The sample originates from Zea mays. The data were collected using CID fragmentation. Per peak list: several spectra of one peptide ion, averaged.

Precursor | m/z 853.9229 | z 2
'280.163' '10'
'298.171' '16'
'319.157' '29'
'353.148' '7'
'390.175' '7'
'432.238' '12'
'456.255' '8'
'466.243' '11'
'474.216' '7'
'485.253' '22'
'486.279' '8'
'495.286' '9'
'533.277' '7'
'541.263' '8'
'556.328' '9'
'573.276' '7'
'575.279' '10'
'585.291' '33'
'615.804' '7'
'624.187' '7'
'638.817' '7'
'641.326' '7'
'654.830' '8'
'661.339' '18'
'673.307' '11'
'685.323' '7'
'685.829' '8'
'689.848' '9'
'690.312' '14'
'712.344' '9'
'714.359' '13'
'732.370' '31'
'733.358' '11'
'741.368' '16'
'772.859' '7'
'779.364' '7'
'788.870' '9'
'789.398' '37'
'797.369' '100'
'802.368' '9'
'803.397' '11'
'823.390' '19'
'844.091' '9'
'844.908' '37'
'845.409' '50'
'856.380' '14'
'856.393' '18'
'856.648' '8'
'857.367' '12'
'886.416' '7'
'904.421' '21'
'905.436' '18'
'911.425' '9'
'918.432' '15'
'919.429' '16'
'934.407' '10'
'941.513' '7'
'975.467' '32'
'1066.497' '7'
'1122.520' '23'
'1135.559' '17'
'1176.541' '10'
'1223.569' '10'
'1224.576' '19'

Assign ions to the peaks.
b3-H2O 280.163
b3 298.171
y3 319.157
y4 432.238
b4-H2O 466.243
y5 533.277
b5 585.291
y7 661.339
internal PSWTFA 690.312
b6-H2O 714.359
b6 732.370
y16-NH3(2+) 788.870
y9 789.398
y16(2+) 797.369
b7 803.397
precursor-H2O(2+) 844.908
precursor-NH3(2+) 845.409
y10-H2O 886.416
y10 904.421
y10+i 905.436
b8 918.432
b8+i 919.429
y12 1122.520
y13 1223.569

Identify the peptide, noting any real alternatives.
IPSWTFADGAGATLN(+0.98)GK - confident, 99%

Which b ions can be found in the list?
b3, b5, b6, b7 and b8.

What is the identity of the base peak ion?
m/z 797.369 is assigned as y16(2+), that is, the last 16 residues (PSWTFADGAGATLNGK), charge 2+.

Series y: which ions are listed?
y3, y4, y5, y7, y9, y10, y12, y13 and y16.

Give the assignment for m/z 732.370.
The ion b6 accounts for m/z 732.370: the first 6 residues (IPSWTF), charge 1+.